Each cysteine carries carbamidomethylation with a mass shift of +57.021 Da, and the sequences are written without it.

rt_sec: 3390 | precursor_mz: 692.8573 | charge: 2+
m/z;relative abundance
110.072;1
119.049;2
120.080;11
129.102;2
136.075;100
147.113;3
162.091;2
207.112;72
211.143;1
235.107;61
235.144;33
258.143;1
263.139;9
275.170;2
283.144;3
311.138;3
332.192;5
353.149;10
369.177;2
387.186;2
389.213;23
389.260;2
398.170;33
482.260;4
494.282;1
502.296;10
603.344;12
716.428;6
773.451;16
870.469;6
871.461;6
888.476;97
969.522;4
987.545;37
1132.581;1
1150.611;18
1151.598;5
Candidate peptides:
#1 SFYVN(+0.98)GLTLGGQK | firm
Modified residues: deamidation on N5
Elemental formula: C63H97N15O20
Theoretical neutral mass: 1383.7034 Da
Precursor error: -2.4 ppm
Bonds covered: 11 of 12
Source protein: Profilin-1 (PFN1, P07737)
Organism: Homo sapiens
Observed mass: 1383.700 Da
Residues whose order the peaks leave open: S1-F2
Assignments:
y(1) +K: 147.113
y(2) +Q: 275.170
y(3) +G: 332.192
y(4) +G: 389.213
y(5) +L: 502.296
y(6) +T: 603.344
y(7) +L: 716.428
y(8) +G: 773.451
y(9) +N(+0.98): 888.476
y(10) +V: 987.545
y(11) +Y: 1150.611
b(2) +SF: 235.107
b(3) +Y: 398.170
y(1)-18: 129.102
y(2)-17: 258.143
y(9)-18: 870.469
a(2): 207.112
internal YV-28: 235.144
internal YV: 263.139
internal FY-28: 283.144
internal FY: 311.138
internal N(+0.98)GLT: 387.186
imm(F): 120.080
imm(Y): 136.075

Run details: Taxon: Homo sapiens. Sample details: run type: fraction series; material: primary fibroblasts, quiescent; genotype: mixed 1:1: Atg5 knockout and wild type with vector; method: SILAC 13C6 Arg/Lys heavy (wild type) vs light (Atg5-/-), high-pH fractionation, Q Exactive; silac mix: heavy wild type plus vector, light Atg5-/-; fraction: fraction 5. Peptides were fragmented with HCD.